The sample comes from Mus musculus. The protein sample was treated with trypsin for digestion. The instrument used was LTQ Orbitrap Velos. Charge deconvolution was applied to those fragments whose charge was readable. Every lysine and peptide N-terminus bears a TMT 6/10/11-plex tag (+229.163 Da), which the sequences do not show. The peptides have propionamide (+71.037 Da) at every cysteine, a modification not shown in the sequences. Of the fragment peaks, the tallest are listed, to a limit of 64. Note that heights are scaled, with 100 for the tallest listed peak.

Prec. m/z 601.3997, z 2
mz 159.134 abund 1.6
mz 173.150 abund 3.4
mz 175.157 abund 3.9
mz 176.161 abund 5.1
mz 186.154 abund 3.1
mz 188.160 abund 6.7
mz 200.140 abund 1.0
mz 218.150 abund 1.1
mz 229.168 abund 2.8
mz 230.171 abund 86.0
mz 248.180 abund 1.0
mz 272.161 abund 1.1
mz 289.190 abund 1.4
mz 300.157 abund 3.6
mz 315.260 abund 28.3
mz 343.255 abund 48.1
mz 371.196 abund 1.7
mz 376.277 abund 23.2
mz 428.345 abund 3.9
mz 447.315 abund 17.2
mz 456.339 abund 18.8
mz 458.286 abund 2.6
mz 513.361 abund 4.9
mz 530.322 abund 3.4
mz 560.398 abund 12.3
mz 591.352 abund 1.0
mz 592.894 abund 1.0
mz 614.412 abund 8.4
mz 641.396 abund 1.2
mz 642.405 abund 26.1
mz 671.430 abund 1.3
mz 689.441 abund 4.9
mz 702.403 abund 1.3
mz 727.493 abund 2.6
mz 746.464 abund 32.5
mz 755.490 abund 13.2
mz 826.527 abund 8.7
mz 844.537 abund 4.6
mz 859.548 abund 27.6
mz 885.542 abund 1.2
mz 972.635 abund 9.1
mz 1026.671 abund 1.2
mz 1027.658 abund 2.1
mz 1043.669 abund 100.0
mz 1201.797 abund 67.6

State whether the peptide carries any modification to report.
Modifications to report: none.

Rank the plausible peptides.
LIGELAK (0.99)

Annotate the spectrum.
230.171 = intact tag, 300.157 = internal IGE, 315.260 = a1, 343.255 = b1, 371.196 = internal GELA, 376.277 = y1, 428.345 = a2, 447.315 = y2, 456.339 = b2, 513.361 = b3, 560.398 = y3, 592.894 = prec-17(2+), 614.412 = a4, 642.405 = b4, 671.430 = y4-18, 689.441 = y4, 727.493 = a5, 746.464 = y5, 755.490 = b5, 826.527 = b6, 859.548 = y6, 1201.797 = prec